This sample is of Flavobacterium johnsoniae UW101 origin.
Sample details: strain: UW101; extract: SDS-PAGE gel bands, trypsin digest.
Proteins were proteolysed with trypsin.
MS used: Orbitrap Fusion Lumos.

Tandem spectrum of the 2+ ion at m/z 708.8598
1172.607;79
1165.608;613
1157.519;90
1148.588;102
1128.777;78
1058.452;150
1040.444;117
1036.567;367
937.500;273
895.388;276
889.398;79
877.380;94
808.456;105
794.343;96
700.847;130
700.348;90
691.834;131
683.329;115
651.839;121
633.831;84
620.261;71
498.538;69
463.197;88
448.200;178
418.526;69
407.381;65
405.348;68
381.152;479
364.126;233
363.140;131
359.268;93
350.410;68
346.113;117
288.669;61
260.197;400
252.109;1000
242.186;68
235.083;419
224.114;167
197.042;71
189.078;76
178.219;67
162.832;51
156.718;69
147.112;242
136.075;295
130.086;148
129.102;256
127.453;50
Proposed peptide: NHEVEANTYVLK
Assignment confidence: 99%
Mods: none | Molecular formula: C62H97N17O21 | Calculated mass: 1415.7045 Da | Error: +0.4 ppm | Intensity explained: 82% | From protein: cellulase (Fjoh_1022, A5FL64) | Location: 166-177 | Protein's organism: Flavobacterium johnsoniae | Measured neutral mass: 1415.705 Da | Order taken from the database: A6-N7
Ion assignments: [(147.112, "y1"), (260.197, "y2"), (359.268, "y3"), (808.456, "y7"), (937.500, "y8"), (1036.567, "y9"), (1165.608, "y10"), (651.839, "y11^2"), (252.109, "b2"), (381.152, "b3"), (794.343, "b7"), (895.388, "b8"), (448.200, "b8^2"), (1058.452, "b9"), (1157.519, "b10"), (129.102, "y1-H2O"), (130.086, "y1-NH3"), (242.186, "y2-H2O"), (1148.588, "y10-NH3"), (235.083, "b2-NH3"), (363.140, "b3-H2O"), (364.126, "b3-NH3"), (463.197, "b4-NH3"), (877.380, "b8-H2O"), (1040.444, "b9-H2O"), (224.114, "a2"), (700.348, "precursor-NH3^2"), (136.075, "imm Y"), (700.847, "precursor-NH3^2 iso1")]